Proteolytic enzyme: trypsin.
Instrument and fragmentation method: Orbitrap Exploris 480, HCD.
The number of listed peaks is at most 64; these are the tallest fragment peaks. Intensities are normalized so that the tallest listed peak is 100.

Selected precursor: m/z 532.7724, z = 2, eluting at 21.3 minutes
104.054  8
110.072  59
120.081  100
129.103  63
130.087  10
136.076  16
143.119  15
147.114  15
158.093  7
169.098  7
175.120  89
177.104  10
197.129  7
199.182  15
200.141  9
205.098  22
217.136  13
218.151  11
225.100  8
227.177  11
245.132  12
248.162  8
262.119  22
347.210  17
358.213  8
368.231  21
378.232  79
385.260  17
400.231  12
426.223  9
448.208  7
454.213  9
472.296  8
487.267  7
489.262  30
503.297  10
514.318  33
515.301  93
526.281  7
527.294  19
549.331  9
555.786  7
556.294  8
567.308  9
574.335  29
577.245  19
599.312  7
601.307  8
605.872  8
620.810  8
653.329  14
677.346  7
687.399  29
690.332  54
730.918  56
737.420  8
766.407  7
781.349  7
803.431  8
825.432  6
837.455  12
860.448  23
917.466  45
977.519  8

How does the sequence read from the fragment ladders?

In neutral form, the 2+ precursor at m/z 532.7724 has a mass of 1063.530 Da.

From a start of water plus a proton (19.018), the y ions read from the C-terminal end:
y1 147.114: +128.096 = K
y2 218.151: +71.037 = A
y4 448.208: +230.057 = possibly D + D
y5 577.245: +129.037 = E
y6 690.332: +113.087 = L/I
y7 803.431: +113.099 = L/I
y8 860.448: +57.017 = G
y9 917.466: +57.018 = G
From the last y ion up to MH+: 147.07 = F

Here is the b series, read from the N-terminus and starting from a proton (1.007):
b2 205.098: +204.091 = tentatively F + G, order unknown
b3 262.119: +57.021 = G

Putting the steps together: FGGLLE<gap 230.057>AK. This is not a full sequence. L stands for leucine or isoleucine, which have the same mass.

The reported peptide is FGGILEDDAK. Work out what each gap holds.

DD accounts for the 230.057 gap (calc. 230.054).
Whole peptide: calculated 1063.519 Da, measured 1063.530.

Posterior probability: 99%
Peak assignments: 147.11 is y1, 218.15 is y2, 448.21 is y4, 577.25 is y5, 690.33 is y6, 803.43 is y7, 860.45 is y8, 917.47 is y9, 205.10 is b2, 262.12 is b3, 129.10 is y1-H2O, 130.09 is y1-NH3, 200.14 is y2-H2O, 599.31 is b6-H2O, 177.10 is a2, 120.08 is imm F